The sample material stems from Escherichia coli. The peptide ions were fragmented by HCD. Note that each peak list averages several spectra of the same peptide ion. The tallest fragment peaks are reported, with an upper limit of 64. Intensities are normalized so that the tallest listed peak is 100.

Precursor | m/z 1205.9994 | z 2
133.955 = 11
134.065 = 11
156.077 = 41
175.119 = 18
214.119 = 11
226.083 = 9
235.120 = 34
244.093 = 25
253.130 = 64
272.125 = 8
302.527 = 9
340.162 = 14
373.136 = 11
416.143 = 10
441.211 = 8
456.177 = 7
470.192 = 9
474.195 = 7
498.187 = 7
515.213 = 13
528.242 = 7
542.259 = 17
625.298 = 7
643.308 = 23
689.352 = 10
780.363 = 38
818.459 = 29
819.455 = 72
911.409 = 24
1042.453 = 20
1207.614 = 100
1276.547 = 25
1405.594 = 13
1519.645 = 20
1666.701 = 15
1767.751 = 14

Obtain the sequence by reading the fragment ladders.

The precursor, m/z 1205.9994 with charge state 2+, has neutral mass 2409.984 Da.

y ladder as read from the C-terminus, with water plus a proton (19.018) as the base:
y1 156.077: +137.059 = H
y2 253.130: +97.053 = P
y3 340.162: +87.032 = S
y4 441.211: +101.049 = T
y5 542.259: +101.048 = T
y6 643.308: +101.049 = T
y7 780.363: +137.055 = H
y8 911.409: +131.046 = M
y9 1042.453: +131.044 = M
y11 1276.547: +234.094 = maybe A + Y, or F + S, or H + P; order not shown
y12 1405.594: +129.047 = E
y13 1519.645: +114.051 = N
y14 1666.701: +147.056 = F
y15 1767.751: +101.050 = T
Gap from the last y ion to MH+: 643.24 = a gap (residues unknown)

b-ion series, N-terminus onward, starting at 1.007 (a proton):
b(n) 272.125: +271.118 = maybe D + R; order not shown
b(n) 515.213: +243.088 = maybe D + Q, or E + N, or G + W; order not shown

The complement of y 1767.751 lies 129.03 from b 515.213: E

Together the steps give [271.118 Da][243.088 Da]ETFNE[234.094 Da]MMHTTTSPH, with each open stretch written as its mass.

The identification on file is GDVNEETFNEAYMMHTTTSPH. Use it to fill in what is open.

The gap of 271.118 is GDV, calculated 271.117.
The gap of 243.088 is NE, calculated 243.086.
The gap of 234.094 is AY, calculated 234.100.
Peptide mass: 2409.984 Da (calculated).

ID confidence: almost certain, 99%
Peak assignments: [(156.08, "y1"), (253.13, "y2"), (340.16, "y3"), (441.21, "y4"), (542.26, "y5"), (643.31, "y6"), (780.36, "y7"), (911.41, "y8"), (1042.45, "y9"), (1276.55, "y11"), (1405.59, "y12"), (1519.65, "y13"), (1666.70, "y14"), (1767.75, "y15"), (272.13, "b3"), (515.21, "b5"), (235.12, "y2-H2O"), (625.30, "y6-H2O"), (498.19, "b5-NH3"), (214.12, "internal VN"), (226.08, "internal NE-H2O"), (244.09, "internal NE"), (373.14, "internal NEE")]